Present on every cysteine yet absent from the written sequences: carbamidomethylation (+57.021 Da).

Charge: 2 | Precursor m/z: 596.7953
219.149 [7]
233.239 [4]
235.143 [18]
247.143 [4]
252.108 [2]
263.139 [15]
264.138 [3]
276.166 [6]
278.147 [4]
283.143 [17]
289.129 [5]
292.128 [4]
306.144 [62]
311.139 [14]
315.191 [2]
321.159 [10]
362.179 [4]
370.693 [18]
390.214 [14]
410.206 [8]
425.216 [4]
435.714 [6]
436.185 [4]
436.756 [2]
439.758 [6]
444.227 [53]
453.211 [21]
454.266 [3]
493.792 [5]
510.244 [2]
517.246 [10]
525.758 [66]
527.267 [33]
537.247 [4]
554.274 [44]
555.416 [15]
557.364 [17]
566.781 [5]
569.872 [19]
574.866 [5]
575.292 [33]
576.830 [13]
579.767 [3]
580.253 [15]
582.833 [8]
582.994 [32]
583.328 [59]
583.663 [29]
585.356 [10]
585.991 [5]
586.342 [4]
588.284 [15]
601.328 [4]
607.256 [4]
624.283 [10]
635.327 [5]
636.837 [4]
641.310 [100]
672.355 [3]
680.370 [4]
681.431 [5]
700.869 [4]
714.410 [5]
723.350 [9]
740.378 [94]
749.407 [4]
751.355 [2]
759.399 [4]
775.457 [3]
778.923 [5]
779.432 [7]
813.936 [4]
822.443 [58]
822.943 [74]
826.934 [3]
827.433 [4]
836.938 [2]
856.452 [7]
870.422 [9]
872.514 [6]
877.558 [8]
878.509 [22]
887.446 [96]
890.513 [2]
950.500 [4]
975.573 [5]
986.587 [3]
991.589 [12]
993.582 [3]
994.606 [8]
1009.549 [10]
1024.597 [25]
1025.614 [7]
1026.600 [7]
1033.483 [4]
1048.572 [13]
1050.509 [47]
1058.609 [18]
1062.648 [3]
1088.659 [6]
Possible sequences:
1) [Carbamyl]-VYFVNHNTR (prob. 0.99)
PTMs: carbamylation on the N-terminus
Monoisotopic mass: 1191.5785 Da
Precursor mass error: -2.1 ppm
Intensity explained: 49%
Observed mass: 1191.576 Da
Explained peaks:
internal FV-CO: 219.149
internal FV: 247.143
internal NH: 252.108
y4++: 264.138
y2: 276.166
a2: 278.147
internal YF-CO: 283.143
b2: 306.144
internal YF: 311.139
y5++: 321.159
y6-NH3++: 362.179
y6++: 370.693
internal YFV: 410.206
a3: 425.216
y7-NH3++: 435.714
y7++: 444.227
b3: 453.211
y4-NH3: 510.244
y8-NH3++: 517.246
y8++: 525.758
y4: 527.267
precursor-NH3++: 588.284
y5-NH3: 624.283
y5: 641.310
y6-NH3: 723.350
y6: 740.378
y7-NH3: 870.422
y7: 887.446
y8-NH3: 1033.483
y8: 1050.509

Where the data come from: Sample source (organism): Homo sapiens. Conditions of this sample: strain: BT-474; material: cultured breast cancer cells; extract: full proteome, hydrophilic strong anion exchange fractionation; fraction: 2. The digestion used trypsin. Fragmentation used: HCD.